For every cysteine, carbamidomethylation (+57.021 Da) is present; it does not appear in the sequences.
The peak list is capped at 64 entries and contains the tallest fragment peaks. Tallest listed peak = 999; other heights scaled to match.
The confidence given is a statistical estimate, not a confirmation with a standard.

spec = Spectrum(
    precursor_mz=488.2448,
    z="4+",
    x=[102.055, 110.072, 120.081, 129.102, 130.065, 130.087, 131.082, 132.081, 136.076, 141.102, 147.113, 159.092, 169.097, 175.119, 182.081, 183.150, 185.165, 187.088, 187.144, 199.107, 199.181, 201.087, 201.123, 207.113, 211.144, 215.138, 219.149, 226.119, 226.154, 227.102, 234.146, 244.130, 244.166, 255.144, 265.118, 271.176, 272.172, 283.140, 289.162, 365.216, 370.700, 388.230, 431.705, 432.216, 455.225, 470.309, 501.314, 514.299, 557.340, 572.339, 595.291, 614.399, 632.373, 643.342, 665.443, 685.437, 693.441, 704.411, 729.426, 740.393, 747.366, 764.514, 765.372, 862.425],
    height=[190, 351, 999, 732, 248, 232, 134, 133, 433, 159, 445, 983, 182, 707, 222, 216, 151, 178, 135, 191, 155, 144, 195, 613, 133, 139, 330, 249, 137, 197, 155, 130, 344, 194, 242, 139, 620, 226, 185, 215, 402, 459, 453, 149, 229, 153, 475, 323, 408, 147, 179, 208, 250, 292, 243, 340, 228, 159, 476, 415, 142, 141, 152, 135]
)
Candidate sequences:
- APANTLSAWSDLQSHHSK - 90%
Precursor mass error: +5.6 ppm
Cleavages seen: 5 of 17
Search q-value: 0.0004
From protein: Glucose-6-phosphate isomerase (pgi-1, Q7S986)
Position in protein: 2-19
Precursor neutral mass: 1948.950 Da
Stretches of unproven order: A1-P2, A3-T5, L6-Q13, S14-H16
Annotation: 159.092 [W immonium]; 129.102 [y1-H2O]; 147.113 [y1]; 110.072 [H immonium]; 130.087 [y1-NH3]; 455.225 [b5]; 199.107 [y5+++]; 169.097 [b2]; 595.291 [y5]; 141.102 [a2]; 234.146 [y2]

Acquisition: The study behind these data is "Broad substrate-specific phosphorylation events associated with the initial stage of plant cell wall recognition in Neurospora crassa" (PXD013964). The material is from Neurospora crassa. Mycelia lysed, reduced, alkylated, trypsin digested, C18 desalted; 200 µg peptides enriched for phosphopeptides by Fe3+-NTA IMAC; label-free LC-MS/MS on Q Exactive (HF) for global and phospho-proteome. Recorded for this sample: strain: FGSC 2489; genotype: wild type; medium: Vogel's salts, pre-grown on 2% sucrose; treatment: glucomannodextrins; dose: 2 mM; time: 2 minute. Enzymatic digestion was performed using trypsin.